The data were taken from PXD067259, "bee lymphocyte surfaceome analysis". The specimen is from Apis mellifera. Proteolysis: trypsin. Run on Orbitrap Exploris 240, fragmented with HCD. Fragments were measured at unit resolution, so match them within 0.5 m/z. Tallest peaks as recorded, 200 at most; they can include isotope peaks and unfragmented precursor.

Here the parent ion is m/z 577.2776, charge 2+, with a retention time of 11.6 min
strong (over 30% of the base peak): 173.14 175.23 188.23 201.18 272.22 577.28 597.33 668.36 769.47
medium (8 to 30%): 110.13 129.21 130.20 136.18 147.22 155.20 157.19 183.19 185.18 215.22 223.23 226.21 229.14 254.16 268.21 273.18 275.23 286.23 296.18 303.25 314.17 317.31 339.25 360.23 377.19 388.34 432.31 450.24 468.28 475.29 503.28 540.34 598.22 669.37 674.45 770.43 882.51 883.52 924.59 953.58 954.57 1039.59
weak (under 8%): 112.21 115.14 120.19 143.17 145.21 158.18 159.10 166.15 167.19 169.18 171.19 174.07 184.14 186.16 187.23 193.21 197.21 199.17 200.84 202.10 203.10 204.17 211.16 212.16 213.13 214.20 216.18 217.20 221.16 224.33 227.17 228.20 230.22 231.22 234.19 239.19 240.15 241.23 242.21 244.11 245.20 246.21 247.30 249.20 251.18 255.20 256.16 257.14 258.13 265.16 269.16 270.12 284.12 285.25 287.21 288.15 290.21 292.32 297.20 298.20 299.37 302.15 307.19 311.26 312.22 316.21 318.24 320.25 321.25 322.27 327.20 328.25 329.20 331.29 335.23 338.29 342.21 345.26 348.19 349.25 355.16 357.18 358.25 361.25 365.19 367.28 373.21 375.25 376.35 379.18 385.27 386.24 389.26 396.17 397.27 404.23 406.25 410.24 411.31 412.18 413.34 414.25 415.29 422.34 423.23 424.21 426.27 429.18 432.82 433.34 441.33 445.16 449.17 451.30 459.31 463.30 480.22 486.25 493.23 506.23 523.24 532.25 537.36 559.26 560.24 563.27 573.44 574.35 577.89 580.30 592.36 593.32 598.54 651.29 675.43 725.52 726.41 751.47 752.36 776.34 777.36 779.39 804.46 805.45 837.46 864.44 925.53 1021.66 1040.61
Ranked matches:
1) EAALTAGYSDR, probability 0.99
Mods: none
Precursor error: -0.4 ppm
Bonds covered: 9 of 10
Protein's organism: Apis mellifera
Measured neutral mass: 1152.541 Da
Ions assigned: 136.18 (imm(Y)), 157.19 (y1-H2O), 173.14 (a2), 175.23 (y1), 183.19 (b2-H2O), 201.18 (b2), 254.16 (b3-H2O), 272.22 (b3), 290.21 (y2), 360.23 (y3-NH3), 361.25 (y3-NH3 M+1), 367.28 (b4-H2O), 377.19 (y3), 468.28 (b5-H2O), 540.34 (y4), 597.33 (y5), 598.22 (y5 M+1), 668.36 (y6), 669.37 (y6 M+1), 769.47 (y7), 770.43 (y7 M+1), 882.51 (y8), 883.52 (y8 M+1), 953.58 (y9), 954.57 (y9 M+1)